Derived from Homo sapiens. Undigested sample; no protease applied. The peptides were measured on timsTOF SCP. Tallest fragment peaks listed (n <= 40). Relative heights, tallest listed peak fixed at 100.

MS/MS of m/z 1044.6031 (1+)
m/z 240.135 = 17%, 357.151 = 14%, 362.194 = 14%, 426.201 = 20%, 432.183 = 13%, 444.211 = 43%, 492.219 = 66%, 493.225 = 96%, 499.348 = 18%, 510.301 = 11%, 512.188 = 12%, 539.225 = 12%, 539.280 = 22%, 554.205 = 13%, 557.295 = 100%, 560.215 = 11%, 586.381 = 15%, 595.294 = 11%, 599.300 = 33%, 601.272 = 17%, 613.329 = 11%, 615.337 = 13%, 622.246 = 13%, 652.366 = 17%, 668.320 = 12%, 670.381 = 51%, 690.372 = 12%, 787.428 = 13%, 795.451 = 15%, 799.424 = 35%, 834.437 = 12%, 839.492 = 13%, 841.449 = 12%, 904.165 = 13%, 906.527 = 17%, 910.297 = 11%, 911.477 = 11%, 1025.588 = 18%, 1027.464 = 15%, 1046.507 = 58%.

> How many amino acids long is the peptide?
Residues: 9.

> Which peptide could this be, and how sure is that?
SLQDLIEKV
Estimated confidence: 95%
Alternative assignments: none found

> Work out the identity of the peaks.
426.201 is b4-H2O, 444.211 is b4, 539.280 is b5-H2O, 557.295 is b5, 652.366 is b6-H2O, 670.381 is b6, 799.424 is b7

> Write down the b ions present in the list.
b4, b5, b6 and b7.

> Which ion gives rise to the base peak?
Ion: b5. m/z: 557.295. Corresponds to the first 5 residues (SLQDL), charge 1+.

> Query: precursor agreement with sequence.
Using the theoretical m/z of 1044.5936, one obtains an error of +9.1 ppm.